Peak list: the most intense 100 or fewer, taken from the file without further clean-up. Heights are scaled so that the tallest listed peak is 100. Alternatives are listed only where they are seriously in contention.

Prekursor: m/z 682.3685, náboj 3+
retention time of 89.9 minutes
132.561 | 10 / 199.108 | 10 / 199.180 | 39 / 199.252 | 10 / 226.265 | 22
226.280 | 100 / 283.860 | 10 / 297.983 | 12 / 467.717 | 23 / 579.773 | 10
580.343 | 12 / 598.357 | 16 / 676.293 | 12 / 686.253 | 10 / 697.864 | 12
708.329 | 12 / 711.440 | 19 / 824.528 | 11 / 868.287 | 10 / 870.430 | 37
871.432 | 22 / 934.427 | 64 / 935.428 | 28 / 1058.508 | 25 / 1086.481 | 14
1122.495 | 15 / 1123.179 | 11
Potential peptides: {"ILGGTGIVIVSTPEGLM(ox)TDR": "85%"}
Modified residues: oxidation on M17
Formula: C88H153N23O30S
Theoretical neutral mass: 2044.0874 Da
Precursor mass error: -1.8 ppm
Explained intensity: 51%
Bond coverage: 5 of 19
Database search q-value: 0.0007
Species: Chlamydomonas reinhardtii
Observed mass: 2044.084 Da
Order taken from the database: I1-V8, S11-T12, P13-E14, G15-R20
Identified fragments: 708.329 is y6, 934.427 is y8, 467.717 is y8^2, 1122.495 is y10, 711.440 is b8, 824.528 is b9, 870.430 is y8-CH4SO, 1058.508 is y10-CH4SO, 199.180 is a2, 871.432 is y8-CH4SO isotope, 935.428 is y8 isotope

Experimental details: Species listed for the study: Synechocystis sp. PCC 6803 and Chlamydomonas reinhardtii. Digitonin lysis, anti-VIPP1 (Protein A Dynabeads) or anti-FLAG M2 immunoprecipitation, SDS-PAGE, in-gel reduction, alkylation and trypsin digestion; nano-LC C18 with Orbitrap Exploris 480 FAIMS DDA or Orbitrap Astral DIA. Conditions of this sample: extract: co-immunoprecipitation eluate, in-gel trypsin digest. Enzyme: trypsin. Which fragmentation method? HCD.